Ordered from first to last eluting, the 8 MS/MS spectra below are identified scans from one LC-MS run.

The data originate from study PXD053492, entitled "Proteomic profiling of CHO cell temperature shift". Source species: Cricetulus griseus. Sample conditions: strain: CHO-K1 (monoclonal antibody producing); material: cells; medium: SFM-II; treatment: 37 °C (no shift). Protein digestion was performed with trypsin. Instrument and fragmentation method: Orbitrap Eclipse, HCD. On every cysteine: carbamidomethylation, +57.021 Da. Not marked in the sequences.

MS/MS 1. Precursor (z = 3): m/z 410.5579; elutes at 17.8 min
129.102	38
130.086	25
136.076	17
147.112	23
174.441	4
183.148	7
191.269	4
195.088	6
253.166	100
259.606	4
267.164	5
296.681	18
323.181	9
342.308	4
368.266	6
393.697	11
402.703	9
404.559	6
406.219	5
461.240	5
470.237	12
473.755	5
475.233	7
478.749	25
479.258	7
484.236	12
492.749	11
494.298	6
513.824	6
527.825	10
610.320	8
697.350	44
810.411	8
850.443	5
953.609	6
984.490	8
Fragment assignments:
y1 147.112
y5 610.320
y6 697.350
b2 195.088
b3 323.181
b5²⁺ 267.164
b9 984.490
b9²⁺ 492.749
y1-H2O 129.102
y1-NH3 130.086
b8-NH3²⁺ 402.703
b9-NH3²⁺ 484.236
precursor-H2O³⁺ 404.559
Y immonium 136.076
Leading candidate: HGKPISSNYVK
Assignment confidence: secure, 99%
Chemical formula: C55H88N16O16
Calculated mass: 1228.6564 Da
Precursor mass error: -3.7 ppm
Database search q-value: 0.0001
Precursor neutral mass: 1228.652 Da

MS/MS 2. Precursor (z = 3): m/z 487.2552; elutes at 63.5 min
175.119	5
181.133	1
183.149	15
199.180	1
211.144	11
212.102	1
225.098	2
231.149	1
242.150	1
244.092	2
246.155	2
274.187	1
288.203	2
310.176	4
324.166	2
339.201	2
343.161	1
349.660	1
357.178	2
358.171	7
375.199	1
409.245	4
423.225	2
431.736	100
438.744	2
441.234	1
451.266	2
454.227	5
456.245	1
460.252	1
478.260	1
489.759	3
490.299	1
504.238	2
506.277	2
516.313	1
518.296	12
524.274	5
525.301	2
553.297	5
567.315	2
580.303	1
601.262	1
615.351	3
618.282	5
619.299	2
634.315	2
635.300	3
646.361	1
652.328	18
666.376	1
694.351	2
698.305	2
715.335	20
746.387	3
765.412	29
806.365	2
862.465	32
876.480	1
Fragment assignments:
y1 175.119
y2 288.203
y3 451.266
y4 580.303
y5 694.351
b2 225.098
b3 324.166
y6-NH3 806.365
b5-H2O 506.277
b11-H2O²⁺ 634.315
Leading candidate: SHVLSIENEYIR
Assignment confidence: probable, 90%
Chemical formula: C64H102N18O21
Calculated mass: 1458.7467 Da
Precursor mass error: -2.0 ppm
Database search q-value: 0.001
Precursor neutral mass: 1458.744 Da

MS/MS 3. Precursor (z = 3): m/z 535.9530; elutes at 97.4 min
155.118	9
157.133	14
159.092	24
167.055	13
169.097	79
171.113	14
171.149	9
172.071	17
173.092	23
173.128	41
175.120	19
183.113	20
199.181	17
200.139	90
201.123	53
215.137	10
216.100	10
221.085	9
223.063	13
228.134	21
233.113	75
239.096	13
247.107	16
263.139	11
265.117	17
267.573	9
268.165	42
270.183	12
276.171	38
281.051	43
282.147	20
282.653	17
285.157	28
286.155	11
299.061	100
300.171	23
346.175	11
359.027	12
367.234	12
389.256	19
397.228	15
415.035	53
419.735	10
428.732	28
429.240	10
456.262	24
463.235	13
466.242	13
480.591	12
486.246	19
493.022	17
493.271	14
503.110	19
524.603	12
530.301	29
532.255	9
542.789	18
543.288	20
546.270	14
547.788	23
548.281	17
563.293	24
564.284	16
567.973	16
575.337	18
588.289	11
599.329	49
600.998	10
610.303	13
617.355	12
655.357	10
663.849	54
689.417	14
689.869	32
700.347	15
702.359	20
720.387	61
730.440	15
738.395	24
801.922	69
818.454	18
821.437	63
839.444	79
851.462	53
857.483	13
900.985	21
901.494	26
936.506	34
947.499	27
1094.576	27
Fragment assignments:
y6 689.417
y7 818.454
y8 947.499
y9 1094.576
y9²⁺ 547.788
y12²⁺ 689.869
b2 228.134
b3 285.157
a2 200.139
Leading candidate: NIGNLFEEAEKLTK
Assignment confidence: probable, 90%
Chemical formula: C71H116N18O24
Calculated mass: 1604.8410 Da
Precursor mass error: -2.4 ppm
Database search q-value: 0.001
Precursor neutral mass: 1604.837 Da

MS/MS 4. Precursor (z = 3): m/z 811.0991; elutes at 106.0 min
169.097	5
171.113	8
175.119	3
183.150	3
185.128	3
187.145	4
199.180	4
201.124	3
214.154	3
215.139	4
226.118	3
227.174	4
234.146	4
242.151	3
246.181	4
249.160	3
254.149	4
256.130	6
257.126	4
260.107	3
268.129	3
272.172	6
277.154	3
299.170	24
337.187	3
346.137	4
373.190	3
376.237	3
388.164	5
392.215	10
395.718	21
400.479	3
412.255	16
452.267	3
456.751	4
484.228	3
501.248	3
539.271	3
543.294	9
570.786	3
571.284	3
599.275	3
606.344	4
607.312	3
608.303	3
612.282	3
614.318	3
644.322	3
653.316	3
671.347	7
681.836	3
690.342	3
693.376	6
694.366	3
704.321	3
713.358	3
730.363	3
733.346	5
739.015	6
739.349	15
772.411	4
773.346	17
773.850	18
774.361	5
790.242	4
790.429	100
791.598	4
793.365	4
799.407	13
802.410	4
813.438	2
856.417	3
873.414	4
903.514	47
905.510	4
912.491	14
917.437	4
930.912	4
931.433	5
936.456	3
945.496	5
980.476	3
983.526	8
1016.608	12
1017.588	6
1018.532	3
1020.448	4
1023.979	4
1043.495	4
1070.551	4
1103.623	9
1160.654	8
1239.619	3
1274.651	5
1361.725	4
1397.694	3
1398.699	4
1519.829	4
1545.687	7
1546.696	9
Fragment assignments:
y2 234.146
y4 392.215
y6 606.344
y7 693.376
y8 790.429
y8²⁺ 395.718
y9 903.514
y9²⁺ 452.267
y10 1016.608
y11 1103.623
y12 1160.654
y14 1361.725
b2 171.113
b3 299.170
b4 412.255
b5 543.294
b6 671.347
b7 799.407
b8 912.491
b9 983.526
b10 1070.551
y8-H2O 772.411
b14-H2O 1397.694
int IA 185.128
int TL-CO 187.145
int IL-CO 199.180
int SI 201.124
int QL-CO 214.154
int TL 215.139
int IL 227.174
int QL 242.151
int QQ 257.126
int MQ 260.107
int SSNG 346.137
int QLM 373.190
int MQQ 388.164
int QLMQ 501.248
b14-H2O+i 1398.699
Leading candidate: AVQLMQQIASSNGSILPSTLSASK
Assignment confidence: secure, 99%
Chemical formula: C103H179N29O36S
Calculated mass: 2430.2788 Da
Precursor mass error: -1.4 ppm
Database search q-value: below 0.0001
Precursor neutral mass: 2430.275 Da

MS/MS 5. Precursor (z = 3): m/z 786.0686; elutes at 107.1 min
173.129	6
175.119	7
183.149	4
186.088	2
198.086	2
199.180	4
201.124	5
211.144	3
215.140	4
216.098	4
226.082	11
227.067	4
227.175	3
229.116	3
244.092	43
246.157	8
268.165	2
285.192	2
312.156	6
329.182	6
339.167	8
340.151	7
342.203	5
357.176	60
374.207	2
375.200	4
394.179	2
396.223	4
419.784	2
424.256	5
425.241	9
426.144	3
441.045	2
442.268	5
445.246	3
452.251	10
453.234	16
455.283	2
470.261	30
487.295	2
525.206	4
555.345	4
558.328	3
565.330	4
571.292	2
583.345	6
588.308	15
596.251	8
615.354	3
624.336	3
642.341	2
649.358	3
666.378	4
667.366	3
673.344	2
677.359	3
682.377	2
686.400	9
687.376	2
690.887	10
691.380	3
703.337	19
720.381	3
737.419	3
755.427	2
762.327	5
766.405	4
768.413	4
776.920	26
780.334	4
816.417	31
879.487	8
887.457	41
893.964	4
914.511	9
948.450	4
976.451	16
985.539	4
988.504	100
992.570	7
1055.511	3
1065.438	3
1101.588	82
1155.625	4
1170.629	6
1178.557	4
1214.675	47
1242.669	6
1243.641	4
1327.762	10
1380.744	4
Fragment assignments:
y1 175.119
y4 487.295
y5 615.354
y6 686.400
y8 914.511
y9 985.539
y11 1170.629
y13 1380.744
y13²⁺ 690.887
b3 426.144
b4 525.206
b5 596.251
b7 780.334
b9 976.451
y13-NH3²⁺ 682.377
b7-H2O 762.327
b10-H2O 1055.511
Leading candidate: [Acetyl]-MDHVAPSPVPLGQAEVAQALQR
Assignment confidence: probable, 90%
Chemical formula: C102H166N30O32S
Calculated mass: 2355.2005 Da
Precursor mass error: -7.0 ppm
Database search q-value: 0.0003
Precursor neutral mass: 2355.184 Da

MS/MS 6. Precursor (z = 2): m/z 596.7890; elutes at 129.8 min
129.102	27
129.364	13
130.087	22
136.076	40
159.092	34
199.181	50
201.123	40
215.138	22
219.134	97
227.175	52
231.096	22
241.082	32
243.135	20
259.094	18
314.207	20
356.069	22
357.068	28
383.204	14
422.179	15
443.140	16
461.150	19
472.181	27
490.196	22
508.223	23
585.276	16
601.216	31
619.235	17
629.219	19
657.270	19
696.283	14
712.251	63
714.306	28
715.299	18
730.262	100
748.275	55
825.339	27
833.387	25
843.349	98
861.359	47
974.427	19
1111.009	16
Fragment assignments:
y2 219.134
b2 259.094
b4 461.150
b6 748.275
b7 861.359
y2-H2O 201.123
y3-H2O 314.207
b2-H2O 241.082
b4-H2O 443.140
b5-H2O 629.219
b6-H2O 730.262
b7-H2O 843.349
a2 231.096
int IL-CO 199.181
int TI 215.138
int IL 227.175
W immonium 159.092
Leading candidate: EESDWTILLS
Assignment confidence: secure, 99%
Chemical formula: C53H81N11O20
Calculated mass: 1191.5659 Da
Precursor mass error: -2.1 ppm
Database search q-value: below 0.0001
Precursor neutral mass: 1191.563 Da

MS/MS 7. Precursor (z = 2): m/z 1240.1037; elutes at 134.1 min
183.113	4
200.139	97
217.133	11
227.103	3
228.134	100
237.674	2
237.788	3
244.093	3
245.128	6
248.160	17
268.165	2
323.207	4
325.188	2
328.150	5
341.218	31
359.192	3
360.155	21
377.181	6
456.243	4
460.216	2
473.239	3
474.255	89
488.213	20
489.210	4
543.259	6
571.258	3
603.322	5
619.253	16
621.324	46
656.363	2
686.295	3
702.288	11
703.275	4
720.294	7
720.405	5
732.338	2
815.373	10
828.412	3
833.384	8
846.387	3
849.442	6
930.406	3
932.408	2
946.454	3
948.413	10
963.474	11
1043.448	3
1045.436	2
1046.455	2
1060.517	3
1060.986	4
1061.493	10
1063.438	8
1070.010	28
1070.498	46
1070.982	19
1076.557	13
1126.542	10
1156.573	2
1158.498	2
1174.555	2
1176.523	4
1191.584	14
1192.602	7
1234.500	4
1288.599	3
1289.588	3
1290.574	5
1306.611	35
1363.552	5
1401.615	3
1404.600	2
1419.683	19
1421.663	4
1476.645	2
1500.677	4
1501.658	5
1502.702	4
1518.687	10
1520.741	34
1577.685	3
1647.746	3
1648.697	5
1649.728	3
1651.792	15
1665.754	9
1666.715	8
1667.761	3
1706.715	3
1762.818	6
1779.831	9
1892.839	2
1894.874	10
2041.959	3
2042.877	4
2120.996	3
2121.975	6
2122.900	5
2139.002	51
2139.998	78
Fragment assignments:
y2 248.160
y4 474.255
y5 621.324
y6 720.405
y7 849.442
y8 963.474
y9 1076.557
y10 1191.584
y11 1306.611
y12 1419.683
y13 1520.741
y14 1651.792
y15 1779.831
y16 1894.874
y17 2041.959
y18 2139.002
y18²⁺ 1070.010
y19²⁺ 1126.542
b2 228.134
b3 341.218
b7 828.412
b9 1060.517
b11 1288.599
y3-H2O 359.192
y4-H2O 456.243
y5-H2O 603.322
y8-NH3 946.454
y10-NH3 1174.555
y11-NH3 1289.588
y15-NH3 1762.818
y18-H2O 2120.996
y18-NH3 2121.975
y18-H2O²⁺ 1060.986
y18-NH3²⁺ 1061.493
b3-H2O 323.207
b10-NH3 1156.573
a2 200.139
int PF-CO 217.133
int PE 227.103
int DQ 244.093
int PF 245.128
int PET 328.150
int PFD 360.155
int IPFD 473.239
int PFDQ 488.213
int PFDQM 619.253
y18+i 2139.998
Leading candidate: NIIPFDQMTIDDLNEVFPETK
Assignment confidence: secure, 99%
Chemical formula: C111H171N25O37S
Calculated mass: 2478.1988 Da
Precursor mass error: -2.4 ppm
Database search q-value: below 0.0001
Precursor neutral mass: 2478.193 Da

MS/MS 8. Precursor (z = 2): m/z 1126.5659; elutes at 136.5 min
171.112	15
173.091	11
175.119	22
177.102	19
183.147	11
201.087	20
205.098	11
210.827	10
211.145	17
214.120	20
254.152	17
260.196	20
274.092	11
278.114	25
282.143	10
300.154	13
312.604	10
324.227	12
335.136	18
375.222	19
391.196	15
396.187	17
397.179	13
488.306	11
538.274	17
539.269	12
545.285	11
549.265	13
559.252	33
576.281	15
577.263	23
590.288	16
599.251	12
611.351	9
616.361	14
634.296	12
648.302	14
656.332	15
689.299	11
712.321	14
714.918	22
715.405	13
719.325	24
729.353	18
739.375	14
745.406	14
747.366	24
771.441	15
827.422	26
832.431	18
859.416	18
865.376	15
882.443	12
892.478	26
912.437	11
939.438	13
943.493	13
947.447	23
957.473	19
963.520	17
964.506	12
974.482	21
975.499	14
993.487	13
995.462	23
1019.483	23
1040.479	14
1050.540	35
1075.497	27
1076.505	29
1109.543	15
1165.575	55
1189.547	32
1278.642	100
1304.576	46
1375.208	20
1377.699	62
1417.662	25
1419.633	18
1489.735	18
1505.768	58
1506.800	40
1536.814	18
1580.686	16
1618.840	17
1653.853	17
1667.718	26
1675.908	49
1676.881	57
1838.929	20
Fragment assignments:
y2 260.196
y3 375.222
y4 488.306
y5 616.361
y6 745.406
y7 892.478
y8 963.520
y9 1050.540
y10 1165.575
y11 1278.642
y12 1377.699
y13 1505.768
y14 1618.840
y15 1675.908
y16 1838.929
b2 201.087
b3 300.154
b5 577.263
b7 747.366
b9 974.482
b3-H2O 282.143
b4-H2O 396.187
b4-NH3 397.179
b5-H2O 559.252
b7-H2O 729.353
b9-NH3 957.473
b14-H2O 1489.735
a2 173.091
a5 549.265
int AV 171.112
int VN 214.120
int NY 278.114
int NYG 335.136
Leading candidate: EAVNYGLQVLDSAFEQLDIK
Assignment confidence: probable, 90%
Chemical formula: C101H158N24O34
Calculated mass: 2251.1372 Da
Precursor mass error: -8.9 ppm
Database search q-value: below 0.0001
Precursor neutral mass: 2251.117 Da